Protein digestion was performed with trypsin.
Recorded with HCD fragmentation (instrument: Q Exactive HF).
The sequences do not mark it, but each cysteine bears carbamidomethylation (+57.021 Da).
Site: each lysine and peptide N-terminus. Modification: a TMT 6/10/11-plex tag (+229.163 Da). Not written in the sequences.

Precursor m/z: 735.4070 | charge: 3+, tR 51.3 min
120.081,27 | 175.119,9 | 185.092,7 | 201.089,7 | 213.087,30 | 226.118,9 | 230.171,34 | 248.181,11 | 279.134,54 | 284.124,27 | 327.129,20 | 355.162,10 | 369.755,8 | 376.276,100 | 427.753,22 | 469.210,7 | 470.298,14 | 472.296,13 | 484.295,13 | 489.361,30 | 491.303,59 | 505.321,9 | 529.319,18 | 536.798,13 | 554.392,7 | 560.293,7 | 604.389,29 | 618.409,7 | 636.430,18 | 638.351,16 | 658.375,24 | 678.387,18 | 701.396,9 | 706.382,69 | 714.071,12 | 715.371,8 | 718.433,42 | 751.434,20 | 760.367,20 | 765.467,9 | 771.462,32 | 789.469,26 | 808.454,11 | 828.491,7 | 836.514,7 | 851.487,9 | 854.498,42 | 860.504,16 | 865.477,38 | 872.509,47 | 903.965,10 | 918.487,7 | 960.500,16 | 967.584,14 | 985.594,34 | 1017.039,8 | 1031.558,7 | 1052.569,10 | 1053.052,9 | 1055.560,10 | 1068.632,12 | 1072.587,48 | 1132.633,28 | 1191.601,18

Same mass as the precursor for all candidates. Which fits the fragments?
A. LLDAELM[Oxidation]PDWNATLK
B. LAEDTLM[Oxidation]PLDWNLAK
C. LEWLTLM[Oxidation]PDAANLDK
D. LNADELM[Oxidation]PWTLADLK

Candidate C. Matches (b and y ions) = 3 for A, 3 for B, 14 for C and 3 for D.

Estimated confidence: 0.99
Fragment assignments:
185.092 internal PD-CO
213.087 internal PD
230.171 whole tag
284.124 internal PDA
355.162 internal PDAA
376.276 y1
472.296 b2
491.303 y2
536.798 y8(2+)
604.389 y3
658.375 b3
701.396 y4-NH3
714.071 parent-CH4SO(3+)
718.433 y4
771.462 b4
789.469 y5
854.498 b5-H2O
860.504 y6
872.509 b5
967.584 b6-H2O
985.594 b6
1055.560 y8-NH3
1068.632 b7-CH4SO
1072.587 y8
1132.633 b7